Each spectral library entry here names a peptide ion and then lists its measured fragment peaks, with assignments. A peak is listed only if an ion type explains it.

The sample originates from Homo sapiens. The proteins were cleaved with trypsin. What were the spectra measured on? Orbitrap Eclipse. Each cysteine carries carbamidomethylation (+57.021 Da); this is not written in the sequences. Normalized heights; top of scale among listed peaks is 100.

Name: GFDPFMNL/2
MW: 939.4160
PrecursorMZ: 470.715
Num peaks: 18
86.096 53 immonium L/I
104.052 19 immonium M
120.081 64 immonium F
132.102 32 y1
177.102 100 a2
205.097 35 b2
213.086 14 int(DP)
217.134 24 int(PF-CO)
228.135 12 y2-H2O
229.117 22 y2-NH3
245.128 31 int(PF)
246.145 16 y2
320.123 15 b3
360.158 24 y3-NH3
376.168 11 int(PFM)
417.176 11 b4
491.199 19 int(DPFM)
564.245 16 b5
Confidence: 0.99

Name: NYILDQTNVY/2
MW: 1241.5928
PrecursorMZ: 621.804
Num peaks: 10
86.096 46 immonium L/I
101.070 18 immonium Q
136.075 100 immonium Y
182.081 78 y1
250.118 86 a2
278.113 71 b2
281.149 17 y2
391.197 72 b3
619.312 20 b5
848.413 36 b7
Confidence: 0.99

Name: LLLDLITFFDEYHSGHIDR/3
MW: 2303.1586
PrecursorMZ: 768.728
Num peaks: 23
120.080 23 immonium F
136.075 39 immonium Y
175.118 21 y1
199.180 100 a2
227.175 79 b2
229.117 21 int(LD)
342.202 60 int(LLD)
455.285 29 b4
540.376 15 a5
568.373 16 b5
597.321 20 y5
688.305 22 y11^2+
761.848 31 y12^2+
812.367 90 y13^2+
821.406 33 y7
868.913 46 y14^2+
869.415 55 y14^2+ 13C
1039.502 65 y17^2+
1096.042 18 y18^2+
1228.537 44 y10
1375.584 29 y11
1522.653 19 y12
1623.715 30 y13
Confidence: 0.98